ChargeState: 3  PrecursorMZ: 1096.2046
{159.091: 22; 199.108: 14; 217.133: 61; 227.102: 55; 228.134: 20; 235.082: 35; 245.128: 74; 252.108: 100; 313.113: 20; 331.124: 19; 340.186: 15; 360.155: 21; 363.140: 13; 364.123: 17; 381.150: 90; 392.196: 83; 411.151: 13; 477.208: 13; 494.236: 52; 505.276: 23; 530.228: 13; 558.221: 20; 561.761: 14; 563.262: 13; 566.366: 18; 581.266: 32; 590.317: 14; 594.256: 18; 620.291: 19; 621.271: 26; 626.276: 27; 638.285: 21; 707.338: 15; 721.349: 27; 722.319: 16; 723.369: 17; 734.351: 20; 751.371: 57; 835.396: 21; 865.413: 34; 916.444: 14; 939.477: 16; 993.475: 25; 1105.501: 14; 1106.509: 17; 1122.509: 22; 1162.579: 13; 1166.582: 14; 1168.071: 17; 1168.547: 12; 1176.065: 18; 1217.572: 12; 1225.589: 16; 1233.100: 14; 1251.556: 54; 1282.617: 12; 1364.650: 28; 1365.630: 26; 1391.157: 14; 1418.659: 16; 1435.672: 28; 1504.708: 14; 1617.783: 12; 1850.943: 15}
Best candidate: NHELSGLNQEELACLLVQSDPFFLPEICK
Reliability: 0.90
Close rivals: none close
Molecular formula: C146H228N36O46S2
Calculated monoisotopic mass: 3285.6050 Da
Error: -4.0 ppm
Bond coverage: 12 of 28
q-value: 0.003
Precursor neutral mass: 3285.592 Da
Peak assignments: 199.108 PE-28 internal, 217.133 PF-28 internal, 227.102 PE internal, 228.134 LN internal, 235.082 b2-17, 245.128 PF internal, 252.108 b2, 313.113 QSD-18 internal, 331.124 QSD internal, 340.186 LPE internal, 360.155 DPF internal, 363.140 b3-18, 364.123 b3-17, 381.150 b3, 392.196 PFF internal, 477.208 b4-17, 494.236 b4, 505.276 PFFL internal, 561.761 b10^2+, 563.262 b5-18, 581.266 b5, 626.276 b11^2+, 638.285 b6, 734.351 b7-17, 751.371 b7, 865.413 b8, 993.475 b9, 1105.501 b10-17, 1106.509 b10-17 13C, 1122.509 b10, 1251.556 b11, 1364.650 b12, 1418.659 b13-17, 1435.672 b13

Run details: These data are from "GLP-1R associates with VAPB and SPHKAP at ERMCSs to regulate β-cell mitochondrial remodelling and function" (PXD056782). Source organism: Rattus norvegicus. The sample: material: beta cell line (insulinoma cells); extract: anti-FLAG co-immunoprecipitate, on-bead tryptic digest. Enzyme: trypsin. Tandem mass spectra were obtained on Q Exactive by means of HCD fragmentation.